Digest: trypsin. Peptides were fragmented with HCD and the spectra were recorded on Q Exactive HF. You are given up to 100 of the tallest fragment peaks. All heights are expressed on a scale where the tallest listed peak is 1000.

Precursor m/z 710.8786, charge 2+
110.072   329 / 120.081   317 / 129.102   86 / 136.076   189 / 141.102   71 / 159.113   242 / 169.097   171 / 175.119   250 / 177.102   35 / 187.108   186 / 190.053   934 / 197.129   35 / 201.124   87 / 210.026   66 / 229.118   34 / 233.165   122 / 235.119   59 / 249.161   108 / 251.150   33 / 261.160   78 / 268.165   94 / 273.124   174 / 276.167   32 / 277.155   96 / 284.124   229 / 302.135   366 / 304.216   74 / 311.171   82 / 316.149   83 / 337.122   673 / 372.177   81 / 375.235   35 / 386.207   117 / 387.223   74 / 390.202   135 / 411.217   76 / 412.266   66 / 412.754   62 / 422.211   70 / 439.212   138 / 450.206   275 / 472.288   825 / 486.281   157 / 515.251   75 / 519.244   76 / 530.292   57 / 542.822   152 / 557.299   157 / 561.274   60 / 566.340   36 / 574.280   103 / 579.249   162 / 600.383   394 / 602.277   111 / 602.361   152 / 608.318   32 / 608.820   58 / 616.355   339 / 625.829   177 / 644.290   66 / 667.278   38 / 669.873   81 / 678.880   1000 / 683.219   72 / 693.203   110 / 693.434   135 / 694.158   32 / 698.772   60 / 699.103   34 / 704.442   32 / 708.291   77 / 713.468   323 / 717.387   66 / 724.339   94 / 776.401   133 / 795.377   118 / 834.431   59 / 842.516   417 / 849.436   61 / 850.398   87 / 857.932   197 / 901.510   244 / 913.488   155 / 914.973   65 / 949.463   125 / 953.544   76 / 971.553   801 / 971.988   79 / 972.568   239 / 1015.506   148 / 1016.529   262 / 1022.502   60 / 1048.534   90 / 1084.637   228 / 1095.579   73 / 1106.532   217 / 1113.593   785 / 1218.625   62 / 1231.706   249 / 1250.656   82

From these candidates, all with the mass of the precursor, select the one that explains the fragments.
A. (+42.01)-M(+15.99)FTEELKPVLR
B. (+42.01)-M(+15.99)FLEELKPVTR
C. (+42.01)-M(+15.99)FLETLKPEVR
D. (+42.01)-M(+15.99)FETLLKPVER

B ((+42.01)-M(+15.99)FLEELKPVTR).

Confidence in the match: 99%
Peaks accounted for:
  120.081 imm F
  175.119 y1
  190.053 b1
  197.129 internal-PV
  201.124 internal-VT
  233.165 internal-FL-CO
  261.160 internal-FL
  273.124 b2-CH4SO
  276.167 y2
  337.122 b2
  372.177 internal-LEE
  375.235 y3
  386.207 b3-CH4SO
  390.202 internal-FLE
  412.754 y7-H2O²⁺
  422.211 a3
  450.206 b3
  472.288 y4
  486.281 y8²⁺
  515.251 b8-NH3²⁺
  519.244 internal-FLEE
  542.822 y9²⁺
  579.249 b4
  600.383 y5
  616.355 y10²⁺
  644.290 b5-CH4SO
  678.880 p-CH4SO²⁺
  708.291 b5
  713.468 y6
  842.516 y7
  949.463 b7
  953.544 y8-H2O
  971.553 y8
  1084.637 y9
  1231.706 y10